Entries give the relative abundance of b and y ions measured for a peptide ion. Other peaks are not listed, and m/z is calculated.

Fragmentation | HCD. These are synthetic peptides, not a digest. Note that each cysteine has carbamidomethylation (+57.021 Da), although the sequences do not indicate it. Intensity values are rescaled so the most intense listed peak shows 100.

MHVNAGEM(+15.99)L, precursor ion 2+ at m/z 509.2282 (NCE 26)
739.319/100 (b7+)
279.137/48 (y2+)
886.355/43 (b8+)
443.681/40 (b8++)
269.107/36 (b2+)
553.255/30 (b5+)
610.277/24 (b6+)
368.175/21 (b3+)
132.102/20 (y1+)
370.163/19 (b7++)
482.218/18 (b4+)
536.238/7 (y5+)
305.642/4 (b6++)
408.180/3 (y3+)
465.201/3 (y4+)
650.281/1 (y6+)
749.350/1 (y7+)

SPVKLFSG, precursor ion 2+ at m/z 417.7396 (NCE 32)
374.224/100 (y7++)
163.071/69 (y2+)
551.319/64 (y5+)
650.387/52 (y6+)
185.092/36 (b2+)
525.340/23 (b5+)
672.408/17 (b6+)
284.160/12 (b3+)
336.708/11 (b6++)
310.140/10 (y3+)
747.440/10 (y7+)
412.255/8 (b4+)
423.224/6 (y4+)

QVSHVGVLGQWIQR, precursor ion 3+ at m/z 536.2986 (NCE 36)
787.421/100 (y6+)
602.341/95 (y4+)
416.262/62 (y3+)
303.178/37 (y2+)
175.119/34 (y1+)
900.505/32 (y7+)
730.399/23 (y5+)
707.383/21 (b7+)
608.315/18 (b6+)
1056.595/17 (y9+)
877.489/8 (b9+)
452.225/7 (b4+)
551.294/7 (b5+)
304.661/6 (b6++)
999.573/6 (y8+)
1005.548/3 (b10+)
1155.663/3 (y10+)
276.150/2 (b5++)
820.468/2 (b8+)